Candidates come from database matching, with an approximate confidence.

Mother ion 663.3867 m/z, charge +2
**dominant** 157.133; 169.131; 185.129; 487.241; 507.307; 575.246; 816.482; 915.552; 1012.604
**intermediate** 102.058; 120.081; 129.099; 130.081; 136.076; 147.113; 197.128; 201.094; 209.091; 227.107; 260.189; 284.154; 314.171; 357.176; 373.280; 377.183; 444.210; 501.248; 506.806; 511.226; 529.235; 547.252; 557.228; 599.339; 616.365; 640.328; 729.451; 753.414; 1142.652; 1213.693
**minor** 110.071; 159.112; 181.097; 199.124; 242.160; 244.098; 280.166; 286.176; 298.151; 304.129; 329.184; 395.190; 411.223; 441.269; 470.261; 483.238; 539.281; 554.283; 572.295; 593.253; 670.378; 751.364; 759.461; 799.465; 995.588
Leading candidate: LAEPVSLQDIIK
Assignment confidence: 99%
Mods: none; Precursor mass error: -1.0 ppm; Share of listed intensity explained: 57%; Cleavages seen: 8 of 11; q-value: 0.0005; Observed mass: 1324.759 Da
Marked peaks:
147.11 y1+
157.13 a2+
185.13 b2+
197.13 int. PV
286.18 a3+
314.17 b3+
329.18 int. SLQ
357.18 int. LQD
373.28 y3+
411.22 b4+
444.21 int. SLQD
470.26 int. LQDI
506.81 y9++
599.34 y5-NH3+
616.37 y5+
640.33 int. PVSLQD
729.45 y6+
799.47 y7-NH3+
816.48 y7+
915.55 y8+
1012.60 y9+

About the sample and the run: Proteolysis: trypsin.